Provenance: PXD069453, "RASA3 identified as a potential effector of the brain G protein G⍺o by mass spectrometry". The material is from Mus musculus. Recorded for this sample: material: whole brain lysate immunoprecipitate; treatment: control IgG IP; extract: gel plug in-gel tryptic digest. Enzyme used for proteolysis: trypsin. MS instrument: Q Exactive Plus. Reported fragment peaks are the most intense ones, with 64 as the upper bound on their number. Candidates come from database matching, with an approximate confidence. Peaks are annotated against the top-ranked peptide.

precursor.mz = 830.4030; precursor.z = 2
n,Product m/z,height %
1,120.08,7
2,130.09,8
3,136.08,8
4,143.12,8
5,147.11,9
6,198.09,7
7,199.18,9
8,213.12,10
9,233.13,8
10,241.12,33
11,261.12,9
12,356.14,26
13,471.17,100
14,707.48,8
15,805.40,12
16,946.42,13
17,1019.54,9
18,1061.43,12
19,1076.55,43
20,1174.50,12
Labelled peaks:
y1 +K	147.11
y7	805.40
y9 +TI	1019.54
y10 +G	1076.55
b2 +[Delta:H(2)C(2)]-VD	241.12
b3 +D	356.14
b4 +D	471.17
y1-NH3	130.09
a2	213.12
Proposed peptides:
* [Delta:H(2)C(2)]-VDDDLGTIESLEEAK - 0.90
Theoretical neutral mass: 1658.7887 Da
Matched intensity: 71%
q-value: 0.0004
From protein: Myosin-10 (Myh10, Q61879)
Residues: 1380-1394
Species: Mus musculus
Precursor neutral mass: 1658.791 Da
Order not shown by the fragments: V1-D2, T7-I8, E9-A14